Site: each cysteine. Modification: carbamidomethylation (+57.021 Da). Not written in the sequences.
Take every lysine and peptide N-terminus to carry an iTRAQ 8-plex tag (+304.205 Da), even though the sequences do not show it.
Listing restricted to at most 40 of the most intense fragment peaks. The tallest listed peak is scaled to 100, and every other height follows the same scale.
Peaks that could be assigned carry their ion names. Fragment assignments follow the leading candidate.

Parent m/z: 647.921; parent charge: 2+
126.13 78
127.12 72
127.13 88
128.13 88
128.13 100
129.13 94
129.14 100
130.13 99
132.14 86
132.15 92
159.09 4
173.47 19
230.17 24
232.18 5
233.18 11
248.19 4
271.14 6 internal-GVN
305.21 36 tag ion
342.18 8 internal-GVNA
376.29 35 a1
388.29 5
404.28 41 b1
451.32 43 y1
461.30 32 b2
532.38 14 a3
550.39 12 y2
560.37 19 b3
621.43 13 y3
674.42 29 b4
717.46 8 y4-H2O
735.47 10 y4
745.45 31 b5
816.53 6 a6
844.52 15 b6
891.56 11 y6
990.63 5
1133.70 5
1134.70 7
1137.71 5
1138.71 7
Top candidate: VGVNAVK
Estimated confidence: 0.99
Other candidates: none
Modified residues: only the fixed ones
Elemental formula: C44[13C]14H103N15[15N]2O15
Theoretical neutral mass: 1293.8230 Da
Cleavages seen: 6 of 6
Protein match: Pyruvate carboxylase 2 (PYC2, P32327)

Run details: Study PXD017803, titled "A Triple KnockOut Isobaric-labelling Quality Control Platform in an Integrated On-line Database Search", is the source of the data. The specimen is from Saccharomyces cerevisiae. The protein sample was treated with trypsin for digestion. Frag. method: HCD.